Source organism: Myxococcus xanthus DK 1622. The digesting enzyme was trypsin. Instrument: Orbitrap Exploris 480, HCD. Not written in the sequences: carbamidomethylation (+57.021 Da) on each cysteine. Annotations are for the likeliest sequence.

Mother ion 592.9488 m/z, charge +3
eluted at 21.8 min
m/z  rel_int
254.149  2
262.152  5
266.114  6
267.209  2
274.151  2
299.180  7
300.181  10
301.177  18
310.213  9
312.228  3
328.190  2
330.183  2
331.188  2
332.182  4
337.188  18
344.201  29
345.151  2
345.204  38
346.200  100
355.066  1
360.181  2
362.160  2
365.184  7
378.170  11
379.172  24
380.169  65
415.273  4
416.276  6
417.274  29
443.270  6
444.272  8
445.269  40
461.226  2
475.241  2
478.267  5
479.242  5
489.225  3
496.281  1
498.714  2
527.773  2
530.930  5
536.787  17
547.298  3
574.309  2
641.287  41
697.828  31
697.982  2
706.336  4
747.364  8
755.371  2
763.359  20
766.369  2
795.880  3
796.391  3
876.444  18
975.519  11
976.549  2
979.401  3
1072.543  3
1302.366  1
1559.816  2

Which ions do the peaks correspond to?
262.152 -> y2 +SR | 547.298 -> y4 +RE | 274.151 -> y4++ | 498.714 -> y8++ | 641.287 -> y10++ +VW | 697.828 -> y11++ +L | 747.364 -> y12++ +V | 530.930 -> y13+++ +P | 496.281 -> b5 | 979.401 -> y8-NH3 | 266.114 -> b3-H2O | 365.184 -> b4-H2O | 478.267 -> b5-H2O

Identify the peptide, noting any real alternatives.
1) EGPVLVWCSSDRESR	very strong